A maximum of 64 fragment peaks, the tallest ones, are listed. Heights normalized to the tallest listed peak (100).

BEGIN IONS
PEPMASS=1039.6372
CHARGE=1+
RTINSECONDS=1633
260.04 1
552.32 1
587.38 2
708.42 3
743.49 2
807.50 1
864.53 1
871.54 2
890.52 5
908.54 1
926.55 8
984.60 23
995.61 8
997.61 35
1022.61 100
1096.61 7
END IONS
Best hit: APQRVRVTL (almost certain, 99%)
Molecular formula: C45H82N16O12 | Calculated mass: 1038.6298 Da | Matched intensity: 58% | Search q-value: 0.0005 | Species: Homo sapiens | Precursor neutral mass: 1038.630 Da | Order taken from the database: A1-P2
Annotation: 1022.61 parent-NH3, 890.52 b8-H2O, 708.42 b6, 743.49 y6, 587.38 y5, 871.54 y7, 807.50 b7, 908.54 b8, 552.32 b5

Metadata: The sample comes from Homo sapiens. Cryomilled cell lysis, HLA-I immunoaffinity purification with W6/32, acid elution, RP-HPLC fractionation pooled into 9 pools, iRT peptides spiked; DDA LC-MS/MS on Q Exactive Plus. Sample details: strain: C1R.B*07:02; material: B-lymphoblastoid cells; genotype: transfected with HLA-B*07:02; treatment: uninfected; extract: HLA class I peptides immunopurified with W6/32 antibody; fraction: pool 5. The spectra come from peptides that were not subjected to protease digestion.